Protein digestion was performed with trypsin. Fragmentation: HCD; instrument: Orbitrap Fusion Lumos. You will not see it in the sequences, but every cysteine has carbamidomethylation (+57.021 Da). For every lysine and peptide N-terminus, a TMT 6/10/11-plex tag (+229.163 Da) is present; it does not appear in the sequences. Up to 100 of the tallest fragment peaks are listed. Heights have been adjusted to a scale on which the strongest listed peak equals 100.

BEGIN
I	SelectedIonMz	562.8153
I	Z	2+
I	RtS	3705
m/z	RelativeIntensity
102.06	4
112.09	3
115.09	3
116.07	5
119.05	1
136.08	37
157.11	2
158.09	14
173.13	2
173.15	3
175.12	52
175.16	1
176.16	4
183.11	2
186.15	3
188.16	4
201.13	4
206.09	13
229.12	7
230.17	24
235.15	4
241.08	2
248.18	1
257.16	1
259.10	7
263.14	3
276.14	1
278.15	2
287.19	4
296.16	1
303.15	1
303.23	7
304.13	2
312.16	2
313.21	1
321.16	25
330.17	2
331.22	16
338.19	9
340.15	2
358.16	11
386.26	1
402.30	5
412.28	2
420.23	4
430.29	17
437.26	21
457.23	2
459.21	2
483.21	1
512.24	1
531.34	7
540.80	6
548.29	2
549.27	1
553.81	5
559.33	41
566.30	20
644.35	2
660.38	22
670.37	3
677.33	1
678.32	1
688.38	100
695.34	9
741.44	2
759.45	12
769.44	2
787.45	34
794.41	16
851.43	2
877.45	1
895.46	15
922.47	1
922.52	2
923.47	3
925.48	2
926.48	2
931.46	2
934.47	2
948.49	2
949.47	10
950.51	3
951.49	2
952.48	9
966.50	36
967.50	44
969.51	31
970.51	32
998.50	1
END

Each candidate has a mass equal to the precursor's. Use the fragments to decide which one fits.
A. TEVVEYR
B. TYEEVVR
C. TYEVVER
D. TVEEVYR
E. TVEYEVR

D

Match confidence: 99%
Fragment matches:
102.06 → Imm-E
112.09 → Imm-R-NH3
136.08 → Imm-Y
157.11 → y1-H2O
158.09 → y1-NH3
175.12 → y1
201.13 → internal VE-CO
229.12 → internal VE
230.17 → cleaved tag
235.15 → internal VY-CO
241.08 → internal EE-H2O
259.10 → internal EE
263.14 → internal VY
303.23 → a1
321.16 → y2-NH3
331.22 → b1
338.19 → y2
340.15 → internal VEE-H2O
358.16 → internal VEE
402.30 → a2
412.28 → b2-H2O
420.23 → y3-NH3
430.29 → b2
437.26 → y3
457.23 → internal VEEV
531.34 → a3
548.29 → y4-H2O
549.27 → y4-NH3
553.81 → prec-H2O++
559.33 → b3
566.30 → y4
660.38 → a4
670.37 → b4-H2O
677.33 → y5-H2O
678.32 → y5-NH3
688.38 → b4
695.34 → y5
759.45 → a5
769.44 → b5-H2O
787.45 → b5
794.41 → y6
922.52 → a6
950.51 → b6